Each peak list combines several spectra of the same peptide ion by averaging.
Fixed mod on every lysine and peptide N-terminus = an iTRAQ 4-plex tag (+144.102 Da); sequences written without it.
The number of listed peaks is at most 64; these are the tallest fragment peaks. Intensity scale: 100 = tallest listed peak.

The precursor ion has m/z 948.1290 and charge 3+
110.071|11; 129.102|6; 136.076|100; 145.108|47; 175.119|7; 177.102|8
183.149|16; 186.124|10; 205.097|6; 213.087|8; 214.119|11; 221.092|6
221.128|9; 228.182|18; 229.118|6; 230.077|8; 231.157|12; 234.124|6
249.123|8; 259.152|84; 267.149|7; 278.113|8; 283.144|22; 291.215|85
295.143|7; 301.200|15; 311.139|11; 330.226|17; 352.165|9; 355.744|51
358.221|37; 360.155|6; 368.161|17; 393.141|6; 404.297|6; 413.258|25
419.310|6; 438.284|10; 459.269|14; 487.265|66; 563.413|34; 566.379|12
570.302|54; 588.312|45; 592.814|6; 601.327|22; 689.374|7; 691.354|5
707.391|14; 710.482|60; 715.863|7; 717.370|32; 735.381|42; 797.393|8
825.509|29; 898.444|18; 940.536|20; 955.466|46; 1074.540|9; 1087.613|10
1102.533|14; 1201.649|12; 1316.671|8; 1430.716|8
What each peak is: y1 (291.215), y2 (563.413), y3 (710.482), y3++ (355.744), y4 (825.509), y4++ (413.258), y5 (940.536), y6 (1087.613), y7 (1201.649), y7++ (601.327), y8 (1316.671), y9 (1430.716), y9++ (715.863), y10++ (797.393), b1 (259.152), b2 (358.221), b3 (487.265), b4 (588.312), b5 (735.381), b6 (898.444), b7 (955.466), b8 (1102.533), y7-NH3++ (592.814), b4-H2O (570.302), b5-H2O (717.370), a1 (231.157), a2 (330.226), a3 (459.269), a5 (707.391), a8 (1074.540), internal GF-CO (177.102), internal GF (205.097), internal YG (221.092), internal TF-CO (221.128), internal VE (229.118), internal ND (230.077), internal TF (249.123), internal FF-CO (267.149), internal YN (278.113), internal FY-CO (283.144), internal FF (295.143), internal FY (311.139), internal GFF (352.165), internal FYG (368.161), internal YND (393.141), immonium Y (136.076), whole tag (145.108)
Assignment: NVETFYGFFYNDNFDDFKK 99%
Modified residues: only the fixed ones
Formula: C127[13C]9H184N27[15N]3O37
Monoisotopic mass: 2841.3652 Da
Matched intensity: 88%
Residues whose order the peaks leave open: none

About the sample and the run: The biological material was derived from Plasmodium falciparum. Fragmented using HCD.